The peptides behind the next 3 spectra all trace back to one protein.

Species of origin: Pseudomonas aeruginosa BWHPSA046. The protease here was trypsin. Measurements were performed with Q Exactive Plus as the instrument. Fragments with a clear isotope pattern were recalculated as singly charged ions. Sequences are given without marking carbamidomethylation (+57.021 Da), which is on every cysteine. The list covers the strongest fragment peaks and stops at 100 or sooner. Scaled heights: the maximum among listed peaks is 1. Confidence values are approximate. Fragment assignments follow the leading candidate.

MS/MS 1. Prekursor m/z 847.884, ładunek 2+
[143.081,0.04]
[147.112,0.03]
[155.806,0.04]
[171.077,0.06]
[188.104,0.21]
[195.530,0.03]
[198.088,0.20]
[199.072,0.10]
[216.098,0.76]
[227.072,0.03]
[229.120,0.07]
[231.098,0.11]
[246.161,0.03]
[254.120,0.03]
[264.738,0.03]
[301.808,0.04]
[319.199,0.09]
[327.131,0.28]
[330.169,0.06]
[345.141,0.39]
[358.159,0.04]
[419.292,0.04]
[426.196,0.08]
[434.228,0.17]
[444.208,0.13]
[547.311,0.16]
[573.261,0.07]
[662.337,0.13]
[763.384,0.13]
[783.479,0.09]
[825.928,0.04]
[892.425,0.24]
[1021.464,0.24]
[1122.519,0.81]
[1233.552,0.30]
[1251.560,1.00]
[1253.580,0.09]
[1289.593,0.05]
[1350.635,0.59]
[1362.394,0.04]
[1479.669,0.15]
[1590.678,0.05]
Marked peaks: 147.112 [y1], 188.104 [a2], 198.088 [b2-H2O], 199.072 [b2-NH3], 216.098 [b2], 229.120 [internal-EV], 231.098 [internal-TE], 319.199 [y3], 327.131 [b3-H2O], 330.169 [internal-TEV], 345.141 [b3], 358.159 [internal-EVE], 426.196 [b4-H2O], 434.228 [y4], 444.208 [b4], 547.311 [y5], 573.261 [b5], 662.337 [y6], 763.384 [y7], 892.425 [y8], 1021.464 [y9], 1122.519 [y10], 1233.552 [y11-H2O], 1251.560 [y11], 1350.635 [y12], 1479.669 [y13]
Suggested sequence: NTEVETEETDIDTAK [0.99]

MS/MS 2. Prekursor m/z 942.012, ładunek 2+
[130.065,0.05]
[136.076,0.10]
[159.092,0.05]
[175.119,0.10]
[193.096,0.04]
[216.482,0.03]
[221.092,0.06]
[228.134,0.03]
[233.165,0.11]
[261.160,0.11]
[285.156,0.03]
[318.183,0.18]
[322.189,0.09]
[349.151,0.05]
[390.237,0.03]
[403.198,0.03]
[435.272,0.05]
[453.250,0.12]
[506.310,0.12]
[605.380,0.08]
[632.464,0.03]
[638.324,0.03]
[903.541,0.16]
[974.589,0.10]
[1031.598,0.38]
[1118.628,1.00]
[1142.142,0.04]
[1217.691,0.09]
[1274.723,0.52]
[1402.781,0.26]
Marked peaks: 136.076 [imm Y], 175.119 [y1], 193.096 [internal-GY-CO], 221.092 [internal-GY], 233.165 [a2], 261.160 [b2], 285.156 [internal-QGV], 318.183 [b3], 322.189 [y2], 349.151 [internal-GYQ], 435.272 [y3], 506.310 [y4], 605.380 [y5], 903.541 [y8], 974.589 [y9], 1031.598 [y10], 1118.628 [y11], 1217.691 [y12], 1274.723 [y13], 1402.781 [y14]
Suggested sequence: FLGYQGVSGAGQIVALFR [0.99]

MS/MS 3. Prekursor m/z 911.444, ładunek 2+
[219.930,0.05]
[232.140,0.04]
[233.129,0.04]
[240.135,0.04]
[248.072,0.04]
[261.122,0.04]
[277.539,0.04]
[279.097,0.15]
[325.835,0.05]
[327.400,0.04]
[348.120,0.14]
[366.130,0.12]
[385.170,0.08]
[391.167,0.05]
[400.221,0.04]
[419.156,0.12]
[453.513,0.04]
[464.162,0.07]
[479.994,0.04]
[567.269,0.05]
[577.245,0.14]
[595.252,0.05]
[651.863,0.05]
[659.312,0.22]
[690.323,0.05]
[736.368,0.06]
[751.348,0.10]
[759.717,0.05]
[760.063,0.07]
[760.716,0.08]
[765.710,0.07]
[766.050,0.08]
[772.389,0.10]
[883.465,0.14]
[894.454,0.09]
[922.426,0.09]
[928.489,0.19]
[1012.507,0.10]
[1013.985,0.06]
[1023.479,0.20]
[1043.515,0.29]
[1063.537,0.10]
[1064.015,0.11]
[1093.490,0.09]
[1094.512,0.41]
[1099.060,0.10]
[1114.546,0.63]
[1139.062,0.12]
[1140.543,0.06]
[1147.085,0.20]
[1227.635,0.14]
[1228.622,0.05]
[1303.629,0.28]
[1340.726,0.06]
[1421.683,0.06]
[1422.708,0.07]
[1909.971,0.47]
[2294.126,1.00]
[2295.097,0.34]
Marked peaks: 232.140 [y2], 248.072 [b2], 464.162 [b4-H2O], 577.245 [b5-H2O], 595.252 [b5], 659.312 [y6], 690.323 [b6-H2O], 772.389 [y7], 928.489 [y9], 1043.515 [y10], 1114.546 [y11], 1227.635 [y12], 1340.726 [y13]
Suggested sequence: SCSFLIADGVLPSNEGR [0.99]

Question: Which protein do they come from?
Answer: Alanine--tRNA ligase (alaS, Q9I553).

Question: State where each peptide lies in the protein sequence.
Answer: SCSFLIADGVLPSNEGR (288-304), FLGYQGVSGAGQIVALFR (456-473), NTEVETEETDIDTAK (621-635).

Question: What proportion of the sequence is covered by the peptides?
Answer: 50/874 residues (6%).